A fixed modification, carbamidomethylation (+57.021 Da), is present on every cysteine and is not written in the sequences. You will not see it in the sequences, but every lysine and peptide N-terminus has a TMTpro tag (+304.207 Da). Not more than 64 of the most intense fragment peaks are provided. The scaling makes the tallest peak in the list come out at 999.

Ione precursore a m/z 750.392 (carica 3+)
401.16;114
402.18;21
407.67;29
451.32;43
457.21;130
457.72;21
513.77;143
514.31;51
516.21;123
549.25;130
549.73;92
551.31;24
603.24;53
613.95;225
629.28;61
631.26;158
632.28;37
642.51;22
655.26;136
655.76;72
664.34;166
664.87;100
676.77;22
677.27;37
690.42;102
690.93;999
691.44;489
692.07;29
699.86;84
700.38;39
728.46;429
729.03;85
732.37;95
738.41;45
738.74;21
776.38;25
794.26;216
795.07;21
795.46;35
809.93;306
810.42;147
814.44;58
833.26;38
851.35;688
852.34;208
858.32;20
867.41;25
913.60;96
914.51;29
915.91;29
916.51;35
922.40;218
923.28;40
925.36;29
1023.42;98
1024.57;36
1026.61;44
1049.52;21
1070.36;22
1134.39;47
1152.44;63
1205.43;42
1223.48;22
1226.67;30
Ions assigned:
401.16: y_3
516.21: y_4
631.26: y_5
794.26: y_6
851.35: y_7
922.40: y_8
1023.42: y_9
1152.44: y_10
1223.48: y_11
814.44: b_5
913.60: b_6
1026.61: b_7
513.77: b_7 2+
1226.67: b_9
613.95: b_9 2+
664.34: b_10 2+
699.86: b_11 2+
728.46: b_12 2+
809.93: b_13 2+
776.38: y_6-H2O
690.93: b_11-H2O 2+
402.18: y_3 iso1
632.28: y_5 iso1
795.07: y_6 iso1
852.34: y_7 iso1
914.51: b_6 iso1
923.28: y_8 iso1
1024.57: y_9 iso1
Interpretation: IDPLAVLAETAGYDDPER (confidence 0.99)
PTMs: only the fixed ones; Chemical formula: C93[13C]7H158N22[15N]2O34; Calculated mass: 2248.1548 Da; Matched intensity: 66%; Bond coverage: 11 of 17; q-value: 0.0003; Source protein: Uncharacterized protein (KY5_4895, A0A291QEN5); Protein positions: 153-170; Measured neutral mass: 2248.154 Da

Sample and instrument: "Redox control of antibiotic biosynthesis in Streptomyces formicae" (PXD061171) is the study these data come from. Species: Streptomyces formicae. The sample: material: whole-cell biomass; medium: SFM agar; time: 5 days growth. Peptides were generated by digestion with trypsin. MS2 spectra: CID, acquired on Orbitrap Eclipse. Fragment tolerance: 0.5 m/z.